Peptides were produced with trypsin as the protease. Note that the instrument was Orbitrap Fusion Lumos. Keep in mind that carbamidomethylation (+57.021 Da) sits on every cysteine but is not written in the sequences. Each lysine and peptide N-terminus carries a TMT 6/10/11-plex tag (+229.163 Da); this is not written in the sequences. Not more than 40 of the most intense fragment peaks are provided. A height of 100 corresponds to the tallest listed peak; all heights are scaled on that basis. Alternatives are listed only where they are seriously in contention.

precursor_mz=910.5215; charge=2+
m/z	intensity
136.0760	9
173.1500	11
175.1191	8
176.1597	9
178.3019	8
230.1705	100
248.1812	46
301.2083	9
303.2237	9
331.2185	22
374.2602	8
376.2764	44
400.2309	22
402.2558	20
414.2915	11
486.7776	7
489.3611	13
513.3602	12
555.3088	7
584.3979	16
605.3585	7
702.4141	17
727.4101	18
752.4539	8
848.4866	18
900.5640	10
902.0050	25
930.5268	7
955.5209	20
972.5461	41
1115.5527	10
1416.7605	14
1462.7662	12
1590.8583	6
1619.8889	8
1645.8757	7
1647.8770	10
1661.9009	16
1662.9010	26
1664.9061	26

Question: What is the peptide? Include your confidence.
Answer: TAWRLDCAQLK, high, 99%

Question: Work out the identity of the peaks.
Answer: cleaved tag = 230.1705, y1 = 376.2764, b6 = 972.5461, parent-NH3++ = 902.0050, b1 = 331.2185, b6-NH3 = 955.5209, b2 = 402.2558, y5 = 848.4866, b4-NH3 = 727.4101, y2 = 489.3611, b7-NH3 = 1115.5527, a1 = 303.2237, a2 = 374.2602, b6++ = 486.7776

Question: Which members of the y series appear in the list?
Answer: y1, y2 and y5.

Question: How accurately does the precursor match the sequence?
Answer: The computed m/z is 910.5163; the error is therefore +5.7 ppm.

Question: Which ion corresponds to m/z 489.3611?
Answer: m/z 489.3611, ion y2, the last 2 residues (LK), charge 1+.